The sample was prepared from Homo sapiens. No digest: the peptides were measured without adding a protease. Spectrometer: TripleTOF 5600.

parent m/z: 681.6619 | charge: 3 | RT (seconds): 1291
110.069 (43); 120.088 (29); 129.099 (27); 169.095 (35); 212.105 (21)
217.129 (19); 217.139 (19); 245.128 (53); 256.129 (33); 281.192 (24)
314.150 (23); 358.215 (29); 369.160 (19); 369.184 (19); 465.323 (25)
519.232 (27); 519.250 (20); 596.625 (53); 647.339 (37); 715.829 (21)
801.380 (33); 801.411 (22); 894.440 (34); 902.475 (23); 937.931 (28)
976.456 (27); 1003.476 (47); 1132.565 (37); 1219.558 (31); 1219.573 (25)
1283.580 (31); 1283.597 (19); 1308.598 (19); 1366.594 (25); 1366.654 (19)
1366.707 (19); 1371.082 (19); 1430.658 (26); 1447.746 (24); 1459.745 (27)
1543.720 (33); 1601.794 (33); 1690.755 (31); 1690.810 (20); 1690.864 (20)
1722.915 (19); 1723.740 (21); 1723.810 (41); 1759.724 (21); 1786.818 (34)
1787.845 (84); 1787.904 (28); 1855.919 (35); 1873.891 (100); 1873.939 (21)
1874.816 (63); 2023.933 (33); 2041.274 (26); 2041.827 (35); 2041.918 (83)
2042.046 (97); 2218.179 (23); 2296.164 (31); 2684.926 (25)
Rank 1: APSPFLFSETTAM(+15.99)KCRSPG
Match confidence: strong
PTMs: oxidation on M13
Molecular formula: C89H139N23O28S2
Calculated monoisotopic mass: 2041.9601 Da
Error: +1.8 ppm
Bonds covered: 8 of 18
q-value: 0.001
Residues whose order the peaks leave open: A1-P2, S8-M13, C15-G19
Marked peaks:
* 169.10 = b2
* 256.13 = b3
* 519.23 = y5
* 596.63 = y16+++
* 647.34 = y6
* 715.83 = y13++
* 801.41 = y8-CH4SO
* 894.44 = y16++
* 937.93 = y17++
* 1219.57 = y12-CH4SO
* 1283.58 = y12
* 1366.65 = y13-CH4SO
* 1430.66 = y13
* 1543.72 = y14
* 1690.81 = y15
* 1787.85 = y16